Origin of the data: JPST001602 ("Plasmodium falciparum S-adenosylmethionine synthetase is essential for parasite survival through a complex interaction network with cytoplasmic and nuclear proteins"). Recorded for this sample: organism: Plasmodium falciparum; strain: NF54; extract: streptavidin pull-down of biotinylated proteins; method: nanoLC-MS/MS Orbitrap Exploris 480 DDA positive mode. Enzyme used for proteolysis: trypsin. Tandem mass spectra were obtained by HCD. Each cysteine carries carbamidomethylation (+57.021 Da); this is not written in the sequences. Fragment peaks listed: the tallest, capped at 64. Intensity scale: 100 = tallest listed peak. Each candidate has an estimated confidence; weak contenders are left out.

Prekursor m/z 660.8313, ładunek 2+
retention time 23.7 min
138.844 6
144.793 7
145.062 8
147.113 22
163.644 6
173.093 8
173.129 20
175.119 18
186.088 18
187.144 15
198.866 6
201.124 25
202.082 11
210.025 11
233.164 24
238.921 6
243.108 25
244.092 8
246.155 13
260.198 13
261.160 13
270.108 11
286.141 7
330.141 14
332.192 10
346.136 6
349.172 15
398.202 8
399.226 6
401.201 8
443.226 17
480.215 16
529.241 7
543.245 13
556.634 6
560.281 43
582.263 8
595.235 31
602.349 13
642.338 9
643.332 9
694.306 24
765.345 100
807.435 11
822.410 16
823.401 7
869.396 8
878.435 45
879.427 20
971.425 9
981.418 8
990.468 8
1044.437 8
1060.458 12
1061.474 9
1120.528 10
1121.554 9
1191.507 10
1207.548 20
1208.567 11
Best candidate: ISNQIAVDMSDK - very high, 99%
PTMs: none
Chemical formula: C54H93N15O21S
Backbone bonds with an ion: 9 of 11
Neutral mass: 1319.648 Da
Peak annotations:
138.844 6 "unassigned"
144.793 7 "unassigned"
145.062 8 "unassigned"
147.113 22 "y1"
163.644 6 "unassigned"
173.093 8 "unassigned"
173.129 20 "a2"
175.119 18 "unassigned"
186.088 18 "unassigned"
187.144 15 "unassigned"
198.866 6 "unassigned"
201.124 25 "b2"
202.082 11 "unassigned"
210.025 11 "unassigned"
233.164 24 "unassigned"
238.921 6 "unassigned"
243.108 25 "unassigned"
244.092 8 "unassigned"
246.155 13 "unassigned"
260.198 13 "unassigned"
261.160 13 "unassigned"
270.108 11 "unassigned"
286.141 7 "int(AVD)"
330.141 14 "int(SNQ)"
332.192 10 "unassigned"
346.136 6 "unassigned"
349.172 15 "y3"
398.202 8 "unassigned"
399.226 6 "int(IAVD)"
401.201 8 "unassigned"
443.226 17 "b4"
480.215 16 "y4"
529.241 7 "unassigned"
543.245 13 "unassigned"
556.634 6 "unassigned"
560.281 43 "unassigned"
582.263 8 "unassigned"
595.235 31 "y5"
602.349 13 "unassigned"
642.338 9 "unassigned"
643.332 9 "unassigned"
694.306 24 "y6"
765.345 100 "y7"
807.435 11 "unassigned"
822.410 16 "unassigned"
823.401 7 "unassigned"
869.396 8 "unassigned"
878.435 45 "y8"
879.427 20 "unassigned"
971.425 9 "unassigned"
981.418 8 "unassigned"
990.468 8 "unassigned"
1044.437 8 "unassigned"
1060.458 12 "unassigned"
1061.474 9 "unassigned"
1120.528 10 "y10"
1121.554 9 "unassigned"
1191.507 10 "unassigned"
1207.548 20 "y11"
1208.567 11 "unassigned"